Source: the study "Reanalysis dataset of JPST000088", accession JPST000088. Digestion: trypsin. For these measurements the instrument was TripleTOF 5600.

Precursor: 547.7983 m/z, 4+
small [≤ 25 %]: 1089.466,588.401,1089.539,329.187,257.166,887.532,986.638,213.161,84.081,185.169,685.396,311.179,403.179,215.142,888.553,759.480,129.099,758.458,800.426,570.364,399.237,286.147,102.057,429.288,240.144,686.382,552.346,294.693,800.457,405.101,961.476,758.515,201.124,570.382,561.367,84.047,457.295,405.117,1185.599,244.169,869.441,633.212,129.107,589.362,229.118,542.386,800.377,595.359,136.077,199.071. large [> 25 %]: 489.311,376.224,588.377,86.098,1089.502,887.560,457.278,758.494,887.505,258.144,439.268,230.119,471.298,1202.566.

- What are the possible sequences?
  KLGGTIDDC[Carbamidomethyl]ELVEGLVLTQK - 99%

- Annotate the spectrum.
  imm K-NH3 (84.08), imm L/I (86.10), imm E (102.06), int. LV-CO (185.17), int. LV (213.16), int. TI (215.14), y2-H2O (257.17), y2-NH3 (258.14), y5 2+ (294.69), int. LGGT (329.19), y3 (376.22), a5 (429.29), b5-H2O (439.27), b5 (457.28), y4-H2O (471.30), y4 (489.31), b6 (570.36), y5 (588.38), b7 (685.40), y12-NH3 2+ (686.38), y7 (758.49), b8 (800.43), y8 (887.53), b10 (1089.50)

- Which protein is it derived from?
  T-complex protein 1 subunit delta (CCT4, P50991), residues 213 to 232.